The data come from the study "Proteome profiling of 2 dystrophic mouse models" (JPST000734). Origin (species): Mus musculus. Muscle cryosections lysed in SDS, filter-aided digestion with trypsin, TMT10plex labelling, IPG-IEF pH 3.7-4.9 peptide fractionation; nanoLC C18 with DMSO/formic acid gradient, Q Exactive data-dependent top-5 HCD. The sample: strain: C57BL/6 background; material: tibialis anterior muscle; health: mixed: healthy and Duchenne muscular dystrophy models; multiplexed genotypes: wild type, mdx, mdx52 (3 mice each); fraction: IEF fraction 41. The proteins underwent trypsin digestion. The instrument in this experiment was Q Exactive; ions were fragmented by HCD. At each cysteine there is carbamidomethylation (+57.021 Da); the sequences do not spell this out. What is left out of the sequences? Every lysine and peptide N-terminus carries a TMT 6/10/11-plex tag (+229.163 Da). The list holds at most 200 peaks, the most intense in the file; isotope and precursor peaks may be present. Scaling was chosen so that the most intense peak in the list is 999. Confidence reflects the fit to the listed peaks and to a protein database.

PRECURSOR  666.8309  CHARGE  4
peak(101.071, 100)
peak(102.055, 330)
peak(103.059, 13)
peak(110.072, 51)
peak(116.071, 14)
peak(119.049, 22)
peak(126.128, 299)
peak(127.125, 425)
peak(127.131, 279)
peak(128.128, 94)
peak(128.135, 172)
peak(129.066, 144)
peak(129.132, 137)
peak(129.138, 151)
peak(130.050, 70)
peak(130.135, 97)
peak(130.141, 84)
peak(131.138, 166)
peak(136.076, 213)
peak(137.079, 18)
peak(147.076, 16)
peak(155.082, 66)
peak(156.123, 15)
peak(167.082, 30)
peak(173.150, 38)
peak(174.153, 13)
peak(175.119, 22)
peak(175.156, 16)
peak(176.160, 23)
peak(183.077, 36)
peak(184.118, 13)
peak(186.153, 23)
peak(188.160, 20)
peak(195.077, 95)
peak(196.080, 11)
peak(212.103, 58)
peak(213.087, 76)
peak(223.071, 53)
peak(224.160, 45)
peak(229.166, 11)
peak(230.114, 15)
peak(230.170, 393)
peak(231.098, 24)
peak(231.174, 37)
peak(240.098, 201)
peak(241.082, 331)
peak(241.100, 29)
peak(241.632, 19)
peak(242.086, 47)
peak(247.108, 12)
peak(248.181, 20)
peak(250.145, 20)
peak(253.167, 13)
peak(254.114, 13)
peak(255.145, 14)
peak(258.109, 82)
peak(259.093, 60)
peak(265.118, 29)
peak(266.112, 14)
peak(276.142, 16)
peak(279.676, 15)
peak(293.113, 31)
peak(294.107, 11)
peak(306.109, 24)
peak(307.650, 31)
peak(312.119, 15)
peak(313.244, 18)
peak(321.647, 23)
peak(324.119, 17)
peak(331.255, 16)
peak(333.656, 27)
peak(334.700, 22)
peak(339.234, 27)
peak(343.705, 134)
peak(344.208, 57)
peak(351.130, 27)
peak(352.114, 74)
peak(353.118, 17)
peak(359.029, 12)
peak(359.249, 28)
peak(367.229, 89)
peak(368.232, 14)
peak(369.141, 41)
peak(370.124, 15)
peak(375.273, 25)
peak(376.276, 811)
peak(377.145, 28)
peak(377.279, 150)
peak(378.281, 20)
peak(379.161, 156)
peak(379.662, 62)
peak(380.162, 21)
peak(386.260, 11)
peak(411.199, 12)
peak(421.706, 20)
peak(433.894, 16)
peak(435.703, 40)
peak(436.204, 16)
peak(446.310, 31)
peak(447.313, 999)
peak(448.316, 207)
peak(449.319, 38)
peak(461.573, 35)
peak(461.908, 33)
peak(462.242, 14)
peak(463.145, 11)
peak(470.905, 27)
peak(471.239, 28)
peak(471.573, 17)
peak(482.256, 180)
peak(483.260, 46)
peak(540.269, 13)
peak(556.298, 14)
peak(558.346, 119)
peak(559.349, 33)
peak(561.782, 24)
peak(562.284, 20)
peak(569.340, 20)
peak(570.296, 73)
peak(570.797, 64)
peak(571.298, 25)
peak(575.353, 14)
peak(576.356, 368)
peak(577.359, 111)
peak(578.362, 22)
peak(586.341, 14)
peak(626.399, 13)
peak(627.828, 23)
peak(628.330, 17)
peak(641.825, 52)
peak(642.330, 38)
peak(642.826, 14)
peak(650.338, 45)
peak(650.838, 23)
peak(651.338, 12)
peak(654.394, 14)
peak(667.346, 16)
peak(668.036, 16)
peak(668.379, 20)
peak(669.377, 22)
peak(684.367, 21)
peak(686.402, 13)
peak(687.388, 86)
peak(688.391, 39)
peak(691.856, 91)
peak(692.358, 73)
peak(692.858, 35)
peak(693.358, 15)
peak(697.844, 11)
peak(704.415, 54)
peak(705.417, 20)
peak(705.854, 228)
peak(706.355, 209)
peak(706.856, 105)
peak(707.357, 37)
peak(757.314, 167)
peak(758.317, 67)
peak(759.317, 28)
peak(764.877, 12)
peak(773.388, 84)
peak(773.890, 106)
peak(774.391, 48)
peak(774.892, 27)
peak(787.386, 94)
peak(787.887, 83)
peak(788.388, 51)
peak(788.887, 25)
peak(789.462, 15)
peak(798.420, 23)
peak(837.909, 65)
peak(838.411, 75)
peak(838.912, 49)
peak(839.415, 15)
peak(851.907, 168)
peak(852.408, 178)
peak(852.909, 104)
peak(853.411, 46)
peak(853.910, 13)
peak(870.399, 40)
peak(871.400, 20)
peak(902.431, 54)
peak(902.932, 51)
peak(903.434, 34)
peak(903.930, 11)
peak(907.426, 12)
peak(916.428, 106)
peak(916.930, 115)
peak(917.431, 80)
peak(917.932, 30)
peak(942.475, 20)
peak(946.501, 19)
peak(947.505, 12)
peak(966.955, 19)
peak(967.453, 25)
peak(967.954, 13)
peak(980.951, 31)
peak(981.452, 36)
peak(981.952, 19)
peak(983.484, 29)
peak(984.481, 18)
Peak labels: 447.313 -> y2, 376.276 -> y1, 127.125 -> reporter, 230.170 -> tag ion, 576.356 -> y3, 241.082 -> int(EE-H2O), 102.055 -> imm(E), 126.128 -> reporter, 127.131 -> reporter, 705.854 -> b9²⁺, 136.076 -> imm(Y), 706.355 -> b9²⁺ iso1, 448.316 -> y2 iso1, 240.098 -> int(EQ-H2O), 482.256 -> b2, 852.408 -> b11²⁺ iso1, 128.135 -> reporter, 851.907 -> b11²⁺, 757.314 -> b4, 131.138 -> reporter, 379.161 -> b4²⁺, 129.138 -> reporter, 377.279 -> y1 iso1, 129.132 -> reporter, 343.705 -> y4-H2O²⁺, 558.346 -> y3-H2O, 916.930 -> b12²⁺ iso1, 577.359 -> y3 iso1, 916.428 -> b12²⁺, 706.856 -> b9²⁺ iso2, 852.909 -> b11²⁺ iso2, 101.071 -> imm(Q), 130.135 -> reporter, 128.128 -> reporter, 787.386 -> b10²⁺, 367.229 -> b1, 687.388 -> y4-NH3, 130.141 -> reporter, 787.887 -> b10²⁺ iso1, 258.109 -> int(EQ), 917.431 -> b12²⁺ iso2, 570.296 -> b7²⁺, 758.317 -> b4 iso1, 570.797 -> b7²⁺ iso1, 379.662 -> b4²⁺ iso1, 259.093 -> int(EE), 344.208 -> y4-H2O²⁺ iso1, 704.415 -> y4, 641.825 -> b8²⁺, 788.388 -> b10²⁺ iso2, 110.072 -> imm(H), 242.086 -> int(EE-H2O) iso1, 483.260 -> b2 iso1, 853.411 -> b11²⁺ iso3, 224.160 -> y2²⁺, 870.399 -> b5, 435.703 -> b5²⁺, 688.391 -> y4-NH3 iso1, 449.319 -> y2 iso2, 642.330 -> b8²⁺ iso1, 707.357 -> b9²⁺ iso3, 231.174 -> tag ion iso1, 981.452 -> b13²⁺ iso1, 559.349 -> y3-H2O iso1, 293.113 -> int(YE), 980.951 -> b13²⁺, 917.932 -> b12²⁺ iso3, 241.100 -> int(EQ-H2O) iso1, 983.484 -> b6, 265.118 -> int(YE-CO), 359.249 -> y1-NH3, 759.317 -> b4 iso2, 471.239 -> b9³⁺ iso1, 339.234 -> a1, 470.905 -> b9³⁺, 788.887 -> b10²⁺ iso3, 571.298 -> b7²⁺ iso2, 561.782 -> b7-NH3²⁺, 231.098 -> int(EE-CO), 321.647 -> b3²⁺, 578.362 -> y3 iso2, 380.162 -> b4²⁺ iso2, 705.417 -> y4 iso1, 378.281 -> y1 iso2, 562.284 -> b7-NH3²⁺ iso1, 871.400 -> b5 iso1, 241.632 -> b2²⁺, 981.952 -> b13²⁺ iso2, 984.481 -> b6 iso1, 137.079 -> imm(Y) iso1, 471.573 -> b9³⁺ iso2, 436.204 -> b5²⁺ iso1, 230.114 -> int(EQ-CO), 279.676 -> y3-H2O²⁺, 642.826 -> b8²⁺ iso2, 368.232 -> b1 iso1, 686.402 -> y4-H2O, 184.118 -> b1²⁺, 103.059 -> imm(E) iso1, 907.426 -> b12-H2O²⁺
Ranking: {"HDCDLLRE(+14.02)QYEEEQEAK": 0.90}
Mods: methylation on E8; Chemical formula: C107[13C]8H180N28[15N]2O40S; Monoisotopic mass: 2663.2903 Da; Precursor mass error: +1.6 ppm; Intensity explained: 78%; Backbone bonds with an ion: 16 of 16; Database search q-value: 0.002